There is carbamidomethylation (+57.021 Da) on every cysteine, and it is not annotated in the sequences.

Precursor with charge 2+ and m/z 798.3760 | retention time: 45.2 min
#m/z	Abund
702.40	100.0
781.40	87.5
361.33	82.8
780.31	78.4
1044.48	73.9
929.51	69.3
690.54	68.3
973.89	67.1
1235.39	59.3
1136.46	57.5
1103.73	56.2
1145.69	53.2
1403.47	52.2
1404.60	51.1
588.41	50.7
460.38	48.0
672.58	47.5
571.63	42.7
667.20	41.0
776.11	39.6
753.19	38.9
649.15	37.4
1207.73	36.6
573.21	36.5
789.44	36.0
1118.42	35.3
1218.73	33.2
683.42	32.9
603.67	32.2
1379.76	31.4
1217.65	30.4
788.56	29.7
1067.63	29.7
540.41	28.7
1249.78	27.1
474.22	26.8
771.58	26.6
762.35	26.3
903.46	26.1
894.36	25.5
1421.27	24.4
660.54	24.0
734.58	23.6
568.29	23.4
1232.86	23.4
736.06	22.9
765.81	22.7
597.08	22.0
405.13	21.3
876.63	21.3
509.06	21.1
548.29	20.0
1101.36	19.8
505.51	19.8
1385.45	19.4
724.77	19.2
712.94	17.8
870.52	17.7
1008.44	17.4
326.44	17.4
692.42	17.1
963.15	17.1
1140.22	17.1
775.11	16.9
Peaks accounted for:
  361.33 y2 +WR
  460.38 y3 +V
  588.41 y4 +Q
  702.40 y5 +N
  929.51 y7 +NL
  1044.48 y8 +D
  1145.69 y9 +T
  573.21 y9++
  1232.86 y10 +S
  1379.76 y11 +F
  690.54 y11++
  667.20 b6
  781.40 b7 +N
  894.36 b8 +L
  1008.44 b9 +N
  1136.46 b10 +Q
  1235.39 b11 +V
  789.44 precursor-H2O++
First choice: TDFSTDNLNQVWR (prob. 0.99)
Theoretical neutral mass: 1594.7376 Da
Intensity explained: 41%
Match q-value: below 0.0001
Observed mass: 1594.737 Da
Order not fixed by the main ion series: T1-D2, W12-R13

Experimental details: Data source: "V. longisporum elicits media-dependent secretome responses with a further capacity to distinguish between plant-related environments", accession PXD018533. organism=Verticillium longisporum. Experimental condition: strain: Vl43; material: culture supernatant (exoproteome); medium: simulated xylem medium; time: 4 days in test medium after 4 days pre-culture. Protease used: trypsin. The peptide ions were fragmented by CID; the mass spectrometer was LTQ Orbitrap Velos. Fragment tolerance: 0.5 m/z.